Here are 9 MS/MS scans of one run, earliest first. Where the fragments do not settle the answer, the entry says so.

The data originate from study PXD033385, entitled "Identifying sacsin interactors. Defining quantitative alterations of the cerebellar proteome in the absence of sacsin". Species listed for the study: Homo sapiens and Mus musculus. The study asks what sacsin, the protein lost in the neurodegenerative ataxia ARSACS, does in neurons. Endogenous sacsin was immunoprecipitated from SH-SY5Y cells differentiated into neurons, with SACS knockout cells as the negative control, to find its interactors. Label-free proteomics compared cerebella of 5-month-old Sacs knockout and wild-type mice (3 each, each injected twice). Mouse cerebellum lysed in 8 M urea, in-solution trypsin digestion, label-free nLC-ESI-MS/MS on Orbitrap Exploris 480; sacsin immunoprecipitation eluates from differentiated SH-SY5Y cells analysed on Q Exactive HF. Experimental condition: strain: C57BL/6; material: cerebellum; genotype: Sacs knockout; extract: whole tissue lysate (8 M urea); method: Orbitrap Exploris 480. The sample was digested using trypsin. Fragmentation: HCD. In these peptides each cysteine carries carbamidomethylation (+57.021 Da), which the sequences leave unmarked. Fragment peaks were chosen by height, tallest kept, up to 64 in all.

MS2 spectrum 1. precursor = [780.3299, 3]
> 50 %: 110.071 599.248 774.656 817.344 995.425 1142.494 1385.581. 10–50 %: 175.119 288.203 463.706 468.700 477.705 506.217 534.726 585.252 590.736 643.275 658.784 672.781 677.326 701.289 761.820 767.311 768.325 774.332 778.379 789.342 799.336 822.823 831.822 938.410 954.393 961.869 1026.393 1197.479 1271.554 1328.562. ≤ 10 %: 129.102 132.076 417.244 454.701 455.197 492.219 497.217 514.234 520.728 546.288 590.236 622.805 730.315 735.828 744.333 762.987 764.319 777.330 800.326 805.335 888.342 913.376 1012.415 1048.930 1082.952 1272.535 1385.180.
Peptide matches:
* NQRN[+0.9840]ESSHGGEFGCTMEELR	90%
* NQ[+0.9840]RNESSHGGEFGCTMEELR	5%
The doubt is over which residue is modified.
Residues the ladder does not order: N1-Q2, R3-N4
Peak identities for the first candidate: Imm-H (110.071) | y1 (175.119) | y2 (288.203) | y3 (417.244) | b8-H2O 2+ (468.700) | b8 2+ (477.705) | b4-NH3 (497.217) | b9 2+ (506.217) | b4 (514.234) | b10 2+ (534.726) | y4 (546.288) | b11-H2O 2+ (590.236) | b11-NH3 2+ (590.736) | b11 2+ (599.248) | b5 (643.275) | b12 2+ (672.781) | y5 (677.326) | b13 2+ (701.289) | b6 (730.315) | y13 2+ (761.820) | precursor-H2O 3+ (774.332) | precursor-NH3 3+ (774.656) | y6 (778.379) | a7 (789.342) | b7-H2O (799.336) | b7-NH3 (800.326) | y14 2+ (805.335) | b7 (817.344) | b15-H2O 2+ (822.823) | b15 2+ (831.822) | b16-H2O 2+ (888.342) | y16 2+ (913.376) | y7 (938.410) | b8 (954.393) | b17 2+ (961.869) | y8 (995.425) | b18 2+ (1026.393) | y18 2+ (1048.930) | b19 2+ (1082.952) | y9 (1142.494) | b11 (1197.479) | y10 (1271.554) | y11 (1328.562) | y12 (1385.581)

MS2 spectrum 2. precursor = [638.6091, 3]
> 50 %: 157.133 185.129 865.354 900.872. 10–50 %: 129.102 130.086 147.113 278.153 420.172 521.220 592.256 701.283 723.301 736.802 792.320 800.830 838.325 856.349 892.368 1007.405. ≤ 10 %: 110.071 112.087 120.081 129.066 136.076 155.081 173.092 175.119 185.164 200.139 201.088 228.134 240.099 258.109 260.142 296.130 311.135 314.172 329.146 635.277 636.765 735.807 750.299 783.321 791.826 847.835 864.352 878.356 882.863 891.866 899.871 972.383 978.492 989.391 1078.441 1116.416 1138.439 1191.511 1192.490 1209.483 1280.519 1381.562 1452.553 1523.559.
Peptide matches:
* LAEQAERYDDMAT[-18.0106]CMK	90%
Residues the ladder does not order: Y8-D9, T13-C14
Peak identities: Imm-R-NH3 (112.087) | y1-H2O (129.102) | y1-NH3 (130.086) | Imm-Y (136.076) | y1 (147.113) | internal AT[-18.0106] (155.081) | a2 (157.133) | internal AE-CO (173.092) | b2 (185.129) | internal AE (201.088) | internal EQ-H2O (240.099) | internal EQ (258.109) | y2-H2O (260.142) | y2 (278.153) | internal AEQ-H2O (311.135) | b3 (314.172) | internal AEQ (329.146) | y3-H2O (420.172) | y4 (521.220) | y5 (592.256) | y10 2+ (636.765) | y11 2+ (701.283) | y6 (723.301) | y12 2+ (736.802) | y13-H2O 2+ (791.826) | y13-NH3 2+ (792.320) | y13 2+ (800.830) | y7 (838.325) | y14-H2O 2+ (856.349) | y14 2+ (865.354) | y15-H2O 2+ (891.866) | y15-H2O 2+ M+1 (892.368) | y15 2+ (900.872) | y9 (1116.416)

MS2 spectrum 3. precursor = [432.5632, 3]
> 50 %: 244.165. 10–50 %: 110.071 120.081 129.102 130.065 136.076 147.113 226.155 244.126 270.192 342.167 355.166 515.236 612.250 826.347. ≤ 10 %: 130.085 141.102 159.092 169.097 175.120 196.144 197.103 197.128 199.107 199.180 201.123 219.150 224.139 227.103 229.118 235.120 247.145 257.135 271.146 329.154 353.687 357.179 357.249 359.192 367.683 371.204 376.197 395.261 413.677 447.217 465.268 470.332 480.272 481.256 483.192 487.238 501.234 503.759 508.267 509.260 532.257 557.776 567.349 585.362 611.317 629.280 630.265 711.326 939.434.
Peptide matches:
* GRDWN[-17.0265]VDLIPK	70%
Peak identities: y1-H2O (129.102) | y1-NH3 (130.085) | y1 (147.113) | Imm-W (159.092) | b2-NH3 (197.103) | internal DL-CO (201.123) | y2-H2O (226.155) | internal DL (229.118) | y2 (244.165) | b3 (329.154) | y3 (357.249) | b7 2+ (413.677) | y4 (470.332) | a4 (487.238) | b4 (515.236) | y5-H2O (567.349) | y5 (585.362) | y10-NH3 2+ (611.317) | b5 (612.250) | b6 (711.326) | b7 (826.347) | b8 (939.434)

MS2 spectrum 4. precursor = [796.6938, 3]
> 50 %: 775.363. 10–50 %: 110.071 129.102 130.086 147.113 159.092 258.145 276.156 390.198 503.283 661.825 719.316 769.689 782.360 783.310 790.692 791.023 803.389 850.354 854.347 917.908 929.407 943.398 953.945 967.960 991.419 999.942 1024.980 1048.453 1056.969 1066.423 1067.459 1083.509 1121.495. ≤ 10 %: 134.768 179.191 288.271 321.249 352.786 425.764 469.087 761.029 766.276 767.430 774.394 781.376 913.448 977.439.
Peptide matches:
* [+43.0058]-RYTM[+15.9949]GDAPDFDRSQWLNEK	25%
Peak identities: y1-H2O (129.102) | y1-NH3 (130.086) | y1 (147.113) | Imm-W (159.092) | y2-H2O (258.145) | y2 (276.156) | y3 (390.198) | y4 (503.283) | y10 2+ (661.825) | b6-CH4SO (719.316) | b6-NH3 (766.276) | precursor-CH4SO 3+ (775.363) | b6 (783.310) | precursor-H2O 3+ (790.692) | precursor-NH3 3+ (791.023) | y13 2+ (803.389) | b14 2+ (850.354) | b7 (854.347) | b15 2+ (943.398) | b16-NH3 2+ (991.419) | b16 2+ (999.942) | b17-NH3 2+ (1048.453) | b17 2+ (1056.969) | b9 (1066.423) | b18 2+ (1121.495)

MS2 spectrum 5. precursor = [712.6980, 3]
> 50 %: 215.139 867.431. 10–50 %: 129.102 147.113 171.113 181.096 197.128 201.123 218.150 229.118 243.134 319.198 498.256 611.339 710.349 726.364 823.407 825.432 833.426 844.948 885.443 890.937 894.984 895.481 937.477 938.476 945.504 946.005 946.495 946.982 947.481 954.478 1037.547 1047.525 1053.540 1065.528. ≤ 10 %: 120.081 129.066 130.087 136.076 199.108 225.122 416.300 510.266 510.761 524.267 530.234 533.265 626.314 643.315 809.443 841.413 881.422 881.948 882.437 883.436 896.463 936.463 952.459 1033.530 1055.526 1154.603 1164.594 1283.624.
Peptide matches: unknown

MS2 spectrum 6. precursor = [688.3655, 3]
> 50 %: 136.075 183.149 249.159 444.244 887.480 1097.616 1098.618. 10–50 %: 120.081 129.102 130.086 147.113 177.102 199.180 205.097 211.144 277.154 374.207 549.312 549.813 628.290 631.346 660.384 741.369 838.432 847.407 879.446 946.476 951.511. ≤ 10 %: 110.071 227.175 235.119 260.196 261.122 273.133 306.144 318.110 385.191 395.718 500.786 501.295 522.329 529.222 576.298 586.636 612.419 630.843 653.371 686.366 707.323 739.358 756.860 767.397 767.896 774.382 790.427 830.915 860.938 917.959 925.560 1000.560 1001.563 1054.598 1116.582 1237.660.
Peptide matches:
* LLNWYGCVEGQQPIVRK picked at isotope +3	80%
Peak identities: y1-H2O (129.102) | y1-NH3 (130.086) | Imm-Y (136.075) | y1 (147.113) | a2 (199.180) | b2 (227.175) | y5 (612.419) | y13 2+ (767.397) | y13 2+ M+1 (767.896) | y8 (925.560) | y9 (1054.598)

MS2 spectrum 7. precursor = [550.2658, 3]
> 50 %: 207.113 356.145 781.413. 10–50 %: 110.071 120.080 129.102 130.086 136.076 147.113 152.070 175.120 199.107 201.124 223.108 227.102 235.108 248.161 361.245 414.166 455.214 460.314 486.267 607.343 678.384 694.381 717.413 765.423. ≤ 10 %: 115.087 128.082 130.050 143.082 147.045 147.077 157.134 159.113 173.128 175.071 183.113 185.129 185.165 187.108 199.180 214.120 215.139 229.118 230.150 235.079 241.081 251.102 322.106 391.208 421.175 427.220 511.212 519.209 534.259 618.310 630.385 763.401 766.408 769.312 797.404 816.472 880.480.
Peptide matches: no reliable match

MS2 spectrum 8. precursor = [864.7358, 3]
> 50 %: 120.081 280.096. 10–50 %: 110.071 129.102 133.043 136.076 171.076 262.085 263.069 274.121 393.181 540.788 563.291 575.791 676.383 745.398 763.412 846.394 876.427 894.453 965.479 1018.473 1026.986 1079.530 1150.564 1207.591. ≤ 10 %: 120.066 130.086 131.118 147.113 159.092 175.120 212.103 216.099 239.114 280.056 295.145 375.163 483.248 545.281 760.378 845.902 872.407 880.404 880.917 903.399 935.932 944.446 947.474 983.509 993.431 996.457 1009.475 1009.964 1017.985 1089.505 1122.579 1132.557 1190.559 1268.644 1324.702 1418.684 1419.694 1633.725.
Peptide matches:
* HTGPGILSMANAGPNTNGSQFFICT	99%
Residues the ladder does not order: H1-T2, G3-P4, G5-I6, P14-N15, N17-G18, S19-F21, F22-I23
Peak identities: Imm-H (110.071) | y1 (120.066) | Imm-F (120.081) | Imm-C(cam) (133.043) | internal PN (212.103) | internal NT (216.099) | b2 (239.114) | y2-H2O (262.085) | internal IC (274.121) | y2 (280.096) | internal FF (295.145) | y3-H2O (375.163) | b4 (393.181) | b10 2+ (483.248) | b6-H2O (545.281) | b6 (563.291) | b12 2+ (575.791) | b7 (676.383) | b8-H2O (745.398) | b16 2+ (760.378) | b8 (763.412) | b18 2+ (845.902) | b9-H2O (876.427) | b19-H2O 2+ (880.404) | b19-NH3 2+ (880.917) | b9 (894.453) | b20-H2O 2+ (944.446) | b10-H2O (947.474) | b10 (965.479) | b21-H2O 2+ (1017.985) | b21-NH3 2+ (1018.473) | b21 2+ (1026.986) | b11 (1079.530) | a12 (1122.579) | b12-H2O (1132.557) | b12 (1150.564) | b13-NH3 (1190.559) | b13 (1207.591) | b15 (1418.684) | b15 M+1 (1419.694)

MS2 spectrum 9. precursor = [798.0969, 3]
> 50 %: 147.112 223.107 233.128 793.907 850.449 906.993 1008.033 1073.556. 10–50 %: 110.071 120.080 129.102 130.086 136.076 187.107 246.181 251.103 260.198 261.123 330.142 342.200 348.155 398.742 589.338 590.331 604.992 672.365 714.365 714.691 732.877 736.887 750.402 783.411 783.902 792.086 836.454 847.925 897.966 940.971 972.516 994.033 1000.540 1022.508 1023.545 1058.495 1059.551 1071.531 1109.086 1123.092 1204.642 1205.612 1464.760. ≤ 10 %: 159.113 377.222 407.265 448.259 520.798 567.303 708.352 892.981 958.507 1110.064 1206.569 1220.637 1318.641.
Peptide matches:
* RIRQELPFMATENIIMAMVK picked at isotope +1	99%
Residues the ladder does not order: R1-E5, P7-F8, A10-T11
Peak identities: Imm-F (120.080) | y1-H2O (129.102) | y1-NH3 (130.086) | y1 (147.112) | y2 (246.181) | b5 2+ (342.200) | y3 (377.222) | b6 2+ (398.742) | y4 (448.259) | b8 2+ (520.798) | b11 2+ (672.365) | b12 2+ (736.887) | precursor-NH3 3+ (792.086) | b13 2+ (793.907) | b14 2+ (850.449) | b15 2+ (906.993) | b16 2+ (972.516) | b17 2+ (1008.033) | b18 2+ (1073.556) | y19-H2O 2+ (1109.086) | b19 2+ (1123.092) | y11 (1220.637)